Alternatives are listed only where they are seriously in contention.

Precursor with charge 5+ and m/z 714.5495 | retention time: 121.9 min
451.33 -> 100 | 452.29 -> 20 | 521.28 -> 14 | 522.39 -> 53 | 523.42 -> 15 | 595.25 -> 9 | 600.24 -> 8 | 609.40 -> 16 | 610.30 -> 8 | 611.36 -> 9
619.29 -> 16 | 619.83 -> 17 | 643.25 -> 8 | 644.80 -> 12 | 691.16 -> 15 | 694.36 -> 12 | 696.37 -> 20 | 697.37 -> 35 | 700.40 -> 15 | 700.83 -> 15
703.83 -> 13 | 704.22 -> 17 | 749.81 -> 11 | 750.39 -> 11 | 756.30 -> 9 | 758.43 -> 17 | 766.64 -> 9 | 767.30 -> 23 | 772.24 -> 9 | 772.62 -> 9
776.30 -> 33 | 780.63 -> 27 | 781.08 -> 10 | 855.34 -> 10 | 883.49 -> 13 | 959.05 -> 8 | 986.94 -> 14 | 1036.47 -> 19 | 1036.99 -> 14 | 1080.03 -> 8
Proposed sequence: DIENQYETQITQIEHEVSSSGQEVQSSAK[+304.2071]
Match probability: 90%
Lower-ranked matches: n/a
Precursor mass error: -0.7 ppm; Intensity explained: 39%; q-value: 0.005; Protein match: Keratin, type I cytoskeletal 9 (KRT9, P35527); Neutral mass: 3567.711 Da; Order not fixed by the main ion series: D1-Q5, Y6-E16, S18-Q25
Annotation:
451.33 y1+ +K[+304.2071]
522.39 y2+ +A
609.40 y3+ +S
696.37 y4+ +S
600.24 b5+
986.94 b16++
1036.47 b17++ +V
452.29 y1+ iso1
523.42 y2+ iso1
610.30 y3+ iso1

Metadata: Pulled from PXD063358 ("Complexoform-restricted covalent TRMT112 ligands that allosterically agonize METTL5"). The sample under study is from Homo sapiens. The sample: strain: Ramos; material: cells; extract: streptavidin enrichment of probe-labelled proteins (protein-directed ABPP); method: TMT multiplex, MS3, Orbitrap; multiplexed conditions: DMSO or competitors FWG-1A, FWG-1B, FWG-2A, FWG-2B (50 µM, 3 h) followed by alkyne probes FWG-3A, FWG-3B, FWG-4A, FWG-4B (10 µM, 1 h); fraction: 03. Protein digestion was performed with trypsin. Fragmentation: CID. Fragments were measured at unit resolution, so match them within 0.5 m/z.